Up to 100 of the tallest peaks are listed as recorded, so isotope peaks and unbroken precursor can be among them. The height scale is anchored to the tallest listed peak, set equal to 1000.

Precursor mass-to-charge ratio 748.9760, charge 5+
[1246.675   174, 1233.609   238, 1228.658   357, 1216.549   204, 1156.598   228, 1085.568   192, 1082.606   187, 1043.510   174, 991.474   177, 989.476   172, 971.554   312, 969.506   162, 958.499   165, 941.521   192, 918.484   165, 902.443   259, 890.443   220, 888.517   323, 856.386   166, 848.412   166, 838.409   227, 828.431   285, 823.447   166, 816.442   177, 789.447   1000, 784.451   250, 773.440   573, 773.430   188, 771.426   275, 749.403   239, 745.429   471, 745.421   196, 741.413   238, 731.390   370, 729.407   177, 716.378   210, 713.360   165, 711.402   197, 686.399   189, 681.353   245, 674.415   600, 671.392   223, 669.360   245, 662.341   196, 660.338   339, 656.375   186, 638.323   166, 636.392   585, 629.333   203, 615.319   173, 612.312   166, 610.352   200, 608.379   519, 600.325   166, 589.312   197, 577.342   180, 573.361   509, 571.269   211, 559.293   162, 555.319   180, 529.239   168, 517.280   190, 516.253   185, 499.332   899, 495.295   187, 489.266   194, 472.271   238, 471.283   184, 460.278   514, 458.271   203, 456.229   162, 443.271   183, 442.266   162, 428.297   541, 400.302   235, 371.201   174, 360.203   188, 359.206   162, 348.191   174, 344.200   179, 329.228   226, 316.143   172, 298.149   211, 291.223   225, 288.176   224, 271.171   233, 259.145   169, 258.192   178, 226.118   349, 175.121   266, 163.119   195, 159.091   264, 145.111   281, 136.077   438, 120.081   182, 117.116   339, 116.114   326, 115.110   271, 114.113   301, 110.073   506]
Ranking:
* [iTRAQ4plex]-IAVAHHPQFTVSSWEVEREGPSYTVDTLTALR, good, 90%
PTMs: an iTRAQ 4-plex tag on the N-terminus
Matched intensity: 39%
Bond coverage: 12 of 31
Taxon: Acidithiobacillus ferrooxidans
Neutral mass: 3739.844 Da
Matched peaks:
Imm-H 110.073
reporter ion 114.113
reporter ion 115.110
reporter ion 116.114
reporter ion 117.116
Imm-F 120.081
Imm-Y 136.077
Imm-W 159.091
y1 175.121
b1 258.192
y2-NH3 271.171
b2 329.228
internal FTV 348.191
a3 400.302
b3 428.297
b4 499.332
b15+++ 612.312
b5 636.392
y12-NH3++ 660.338
y6 674.415
y7-H2O 771.426
b6 773.440
y7 789.447
y8 888.517
b16-H2O++ 958.499
y9-H2O 971.554
b10-H2O 1228.658
b10 1246.675

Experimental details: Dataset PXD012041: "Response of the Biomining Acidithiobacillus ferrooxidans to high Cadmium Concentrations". The specimen is from Acidithiobacillus ferrooxidans ATCC 53993. The sample: strain: ATCC 53993; material: cells; itraq mix: control (114), adapted to 100 mM CdSO4 (115), 60 min shock in 75 mM CdSO4 (116). The protein sample was treated with trypsin for digestion. Spectra from TripleTOF 5600.